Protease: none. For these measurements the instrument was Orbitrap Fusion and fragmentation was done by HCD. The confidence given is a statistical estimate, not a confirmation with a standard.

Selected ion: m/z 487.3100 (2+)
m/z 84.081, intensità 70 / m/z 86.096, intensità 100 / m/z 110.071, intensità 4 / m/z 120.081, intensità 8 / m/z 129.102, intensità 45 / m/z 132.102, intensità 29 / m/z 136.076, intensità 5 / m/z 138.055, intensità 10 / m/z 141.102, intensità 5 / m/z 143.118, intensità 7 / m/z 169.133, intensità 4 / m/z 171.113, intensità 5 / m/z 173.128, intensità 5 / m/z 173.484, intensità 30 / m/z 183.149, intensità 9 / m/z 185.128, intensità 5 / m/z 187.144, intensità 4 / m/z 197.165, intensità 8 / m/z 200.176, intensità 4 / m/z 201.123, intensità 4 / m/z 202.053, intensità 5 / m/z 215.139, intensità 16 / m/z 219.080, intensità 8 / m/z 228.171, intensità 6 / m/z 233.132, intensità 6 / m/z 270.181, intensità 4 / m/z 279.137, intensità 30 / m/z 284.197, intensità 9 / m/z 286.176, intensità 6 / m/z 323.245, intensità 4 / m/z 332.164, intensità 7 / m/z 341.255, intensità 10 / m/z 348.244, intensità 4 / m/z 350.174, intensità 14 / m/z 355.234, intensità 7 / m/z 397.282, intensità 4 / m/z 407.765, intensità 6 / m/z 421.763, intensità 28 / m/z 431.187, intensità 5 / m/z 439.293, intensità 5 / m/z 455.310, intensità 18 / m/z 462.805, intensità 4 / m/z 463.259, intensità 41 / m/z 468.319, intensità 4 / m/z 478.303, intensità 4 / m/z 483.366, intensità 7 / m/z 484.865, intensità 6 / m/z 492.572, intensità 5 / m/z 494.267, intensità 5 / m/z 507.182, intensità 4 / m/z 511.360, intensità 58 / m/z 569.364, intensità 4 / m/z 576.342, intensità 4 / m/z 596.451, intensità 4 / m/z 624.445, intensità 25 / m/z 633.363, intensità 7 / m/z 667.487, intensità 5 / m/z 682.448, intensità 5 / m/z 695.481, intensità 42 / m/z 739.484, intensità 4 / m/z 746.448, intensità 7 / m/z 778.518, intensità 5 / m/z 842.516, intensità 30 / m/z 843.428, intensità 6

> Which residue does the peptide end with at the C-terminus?
Leucine or isoleucine (L/I)

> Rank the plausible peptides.
KVLGILAM(+15.99)I
Estimated probability: 99%

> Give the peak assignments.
[(84.081, "imm. K-NH3"), (86.096, "imm. L/I"), (132.102, "y1"), (143.118, "int(LG-CO)"), (171.113, "int(LG)"), (185.128, "int(LA)"), (200.176, "a2"), (215.139, "y2-CH4SO"), (219.080, "int(AM(+15.99))"), (228.171, "b2"), (270.181, "int(VLG)"), (279.137, "y2"), (284.197, "int(LGI)"), (286.176, "y3-CH4SO"), (323.245, "b3-H2O"), (332.164, "y3-H2O"), (341.255, "b3"), (348.244, "b7 2+"), (350.174, "y3"), (355.234, "int(GILA)"), (397.282, "int(LGIL)"), (421.763, "b8 2+"), (455.310, "precursor-CH4SO 2+"), (463.259, "y4"), (478.303, "precursor-H2O 2+"), (483.366, "a5"), (511.360, "b5"), (569.364, "y6-CH4SO"), (576.342, "y5"), (596.451, "a6"), (624.445, "b6"), (633.363, "y6"), (667.487, "a7"), (682.448, "y7-CH4SO"), (695.481, "b7"), (746.448, "y7"), (778.518, "b8-CH4SO"), (842.516, "b8")]

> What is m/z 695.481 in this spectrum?
At m/z 695.481: b7, corresponding to the first 7 residues (KVLGILA), charge 1+.

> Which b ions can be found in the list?
b2, b3, b5, b6, b7 and b8.

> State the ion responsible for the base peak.
The peak at m/z 86.096 comes from imm. L/I, that is, the immonium ion of leucine or isoleucine.